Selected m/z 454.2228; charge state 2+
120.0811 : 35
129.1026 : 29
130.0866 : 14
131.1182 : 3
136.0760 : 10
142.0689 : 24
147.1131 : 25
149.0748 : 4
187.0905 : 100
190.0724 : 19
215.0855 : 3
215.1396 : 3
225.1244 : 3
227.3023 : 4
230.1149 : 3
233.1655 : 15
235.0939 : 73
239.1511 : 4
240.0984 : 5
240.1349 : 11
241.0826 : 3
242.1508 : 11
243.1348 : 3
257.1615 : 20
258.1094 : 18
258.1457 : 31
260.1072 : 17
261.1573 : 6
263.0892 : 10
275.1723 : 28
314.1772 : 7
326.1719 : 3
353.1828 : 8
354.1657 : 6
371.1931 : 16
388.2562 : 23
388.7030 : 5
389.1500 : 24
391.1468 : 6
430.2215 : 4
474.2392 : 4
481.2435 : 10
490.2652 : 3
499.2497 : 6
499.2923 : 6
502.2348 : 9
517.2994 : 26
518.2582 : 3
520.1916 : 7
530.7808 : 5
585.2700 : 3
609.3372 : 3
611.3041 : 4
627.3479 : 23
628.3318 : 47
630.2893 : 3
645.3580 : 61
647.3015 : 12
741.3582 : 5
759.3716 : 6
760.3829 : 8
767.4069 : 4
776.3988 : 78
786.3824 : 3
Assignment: MMQEIQK - 99%
PTMs: none
Elemental formula: C37H66N10O12S2
Precursor mass error: +0.8 ppm
Cleavages seen: 6 of 6
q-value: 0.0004
Peaks accounted for: 147.1131 = y1+ | 275.1723 = y2+ | 388.2562 = y3+ | 517.2994 = y4+ | 645.3580 = y5+ | 776.3988 = y6+ | 388.7030 = y6++ | 263.0892 = b2+ | 391.1468 = b3+ | 520.1916 = b4+ | 129.1026 = y1-H2O+ | 130.0866 = y1-NH3+ | 257.1615 = y2-H2O+ | 258.1457 = y2-NH3+ | 499.2923 = y4-H2O+ | 627.3479 = y5-H2O+ | 628.3318 = y5-NH3+ | 314.1772 = y5-H2O++ | 759.3716 = y6-NH3+ | 235.0939 = a2+ | 215.1396 = internal EI-CO | 225.1244 = internal EI-H2O | 230.1149 = internal QE-CO | 240.0984 = internal QE-H2O | 242.1508 = internal IQ | 243.1348 = internal EI | 258.1094 = internal QE | 260.1072 = internal MQ | 353.1828 = internal QEI-H2O | 371.1931 = internal QEI | 389.1500 = internal MQE | 499.2497 = internal QEIQ | 502.2348 = internal MQEI

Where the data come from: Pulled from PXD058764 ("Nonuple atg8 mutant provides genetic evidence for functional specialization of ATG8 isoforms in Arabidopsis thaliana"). Derived from Arabidopsis thaliana. Sample details: strain: Col-0; material: seedlings, 7-day-old; extract: streptavidin pull-down of biotinylated proteins, on-bead trypsin digest. Cleavage enzyme: trypsin. Run on Orbitrap Exploris 480, fragmented with HCD.